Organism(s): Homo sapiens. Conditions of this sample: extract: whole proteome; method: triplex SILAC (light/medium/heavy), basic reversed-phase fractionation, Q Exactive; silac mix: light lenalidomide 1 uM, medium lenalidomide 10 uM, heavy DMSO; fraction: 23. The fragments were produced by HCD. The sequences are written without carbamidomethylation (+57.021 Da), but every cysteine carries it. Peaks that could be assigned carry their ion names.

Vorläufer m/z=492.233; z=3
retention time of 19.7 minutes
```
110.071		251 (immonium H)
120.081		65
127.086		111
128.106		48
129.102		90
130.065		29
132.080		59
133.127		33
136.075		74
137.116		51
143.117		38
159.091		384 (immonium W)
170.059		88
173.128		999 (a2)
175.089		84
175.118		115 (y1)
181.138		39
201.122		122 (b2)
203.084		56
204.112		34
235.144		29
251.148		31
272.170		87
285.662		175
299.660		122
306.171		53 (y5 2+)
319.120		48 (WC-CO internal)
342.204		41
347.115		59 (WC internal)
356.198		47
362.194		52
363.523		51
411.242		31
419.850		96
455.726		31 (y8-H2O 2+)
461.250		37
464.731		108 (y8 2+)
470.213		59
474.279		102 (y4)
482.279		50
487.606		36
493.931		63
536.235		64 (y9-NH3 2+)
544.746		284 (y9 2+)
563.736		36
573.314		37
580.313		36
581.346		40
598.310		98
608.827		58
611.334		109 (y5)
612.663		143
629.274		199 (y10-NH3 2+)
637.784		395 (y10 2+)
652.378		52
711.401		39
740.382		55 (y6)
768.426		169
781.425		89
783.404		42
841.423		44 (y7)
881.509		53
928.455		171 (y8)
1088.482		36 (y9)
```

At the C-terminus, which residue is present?
R = arginine.

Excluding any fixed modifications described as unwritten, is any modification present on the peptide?
No, none.

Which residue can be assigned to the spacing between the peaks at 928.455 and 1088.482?
The gap equals 160.027 and corresponds to cysteine (C) with carbamidomethylation, which has a residue mass of 160.031.

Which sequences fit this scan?
SIWCSTEHGNKR
Est. probability: 99%

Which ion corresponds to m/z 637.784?
The signal at m/z 637.784 is annotated y10 2+: the last 10 residues (WCSTEHGNKR), charge 2+.

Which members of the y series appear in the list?
y1, y4, y5, y6, y7, y8, y9 and y10.